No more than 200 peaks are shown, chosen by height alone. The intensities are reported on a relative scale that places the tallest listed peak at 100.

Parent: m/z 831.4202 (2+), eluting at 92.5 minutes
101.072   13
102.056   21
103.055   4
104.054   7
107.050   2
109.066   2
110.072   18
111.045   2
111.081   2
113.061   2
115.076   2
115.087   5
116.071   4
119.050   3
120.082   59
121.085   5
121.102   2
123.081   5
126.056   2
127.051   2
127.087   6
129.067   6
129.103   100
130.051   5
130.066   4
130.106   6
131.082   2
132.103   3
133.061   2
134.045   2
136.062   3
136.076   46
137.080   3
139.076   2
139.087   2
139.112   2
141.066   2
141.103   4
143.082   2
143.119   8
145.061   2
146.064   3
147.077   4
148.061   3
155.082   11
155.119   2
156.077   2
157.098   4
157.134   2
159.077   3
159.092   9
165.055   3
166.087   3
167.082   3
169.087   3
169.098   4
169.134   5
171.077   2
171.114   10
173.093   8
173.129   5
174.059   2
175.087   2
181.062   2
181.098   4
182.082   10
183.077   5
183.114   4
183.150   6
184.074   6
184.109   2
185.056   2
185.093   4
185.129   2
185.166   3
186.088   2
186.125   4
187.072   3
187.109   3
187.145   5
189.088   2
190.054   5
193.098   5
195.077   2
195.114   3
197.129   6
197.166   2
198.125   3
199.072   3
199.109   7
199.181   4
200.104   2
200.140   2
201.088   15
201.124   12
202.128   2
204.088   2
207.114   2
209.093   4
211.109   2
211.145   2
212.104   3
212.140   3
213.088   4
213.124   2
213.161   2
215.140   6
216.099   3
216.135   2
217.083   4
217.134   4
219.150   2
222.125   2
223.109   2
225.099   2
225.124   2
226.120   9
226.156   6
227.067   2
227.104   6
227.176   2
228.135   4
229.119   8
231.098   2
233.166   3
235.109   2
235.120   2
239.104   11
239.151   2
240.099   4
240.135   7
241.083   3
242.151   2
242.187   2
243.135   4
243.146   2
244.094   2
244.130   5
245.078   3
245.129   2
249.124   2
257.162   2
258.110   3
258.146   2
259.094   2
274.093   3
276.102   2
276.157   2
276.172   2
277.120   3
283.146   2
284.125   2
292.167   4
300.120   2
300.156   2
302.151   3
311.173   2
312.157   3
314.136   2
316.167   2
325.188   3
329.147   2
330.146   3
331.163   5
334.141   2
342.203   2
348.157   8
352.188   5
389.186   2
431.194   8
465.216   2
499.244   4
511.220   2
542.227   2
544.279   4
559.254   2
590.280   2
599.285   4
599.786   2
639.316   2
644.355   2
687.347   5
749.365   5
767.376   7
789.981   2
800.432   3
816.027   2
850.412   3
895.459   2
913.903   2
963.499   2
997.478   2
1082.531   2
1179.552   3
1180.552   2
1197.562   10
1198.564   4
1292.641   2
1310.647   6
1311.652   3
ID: EAFYKQPFADLIGY, 0.99
Mods: none
Chemical formula: C81H112N16O22
Precursor mass error: +7.3 ppm
Bond coverage: 10 of 13
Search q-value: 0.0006
Organism: Mus musculus
Order not shown by the fragments: E1-A2, P7-A9
What each peak is:
  101.07 Q immonium
  102.06 a1
  120.08 F immonium
  121.09 F immonium 13C
  136.08 Y immonium
  137.08 Y immonium 13C
  173.09 a2
  182.08 y1
  183.08 b2-18
  201.09 b2
  239.10 y2
  300.16 int. ADL
  316.17 int. PFA
  330.15 b3-18
  334.14 int. FAD
  342.20 int. DLI
  348.16 b3
  352.19 y3
  431.19 int. PFAD
  511.22 b4
  544.28 int. PFADL
  590.28 b10-18^2
  599.29 b10^2
  599.79 b10^2 13C
  639.32 b5
  749.37 b6-18
  767.38 b6
  895.46 y8
  1082.53 b9
  1179.55 b10-18
  1180.55 b10-18 13C
  1197.56 b10
  1198.56 b10 13C
  1292.64 b11-18
  1310.65 b11
  1311.65 b11 13C

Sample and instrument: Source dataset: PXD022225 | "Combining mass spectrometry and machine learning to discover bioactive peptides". Material from Mus musculus was analysed. Recorded for this sample: material: brain; strain: C57BL/KS; genotype: Lepr db/+; health: lean control; time: age 15 weeks. There was no protease digestion in this experiment. For these spectra the fragmentation method was HCD.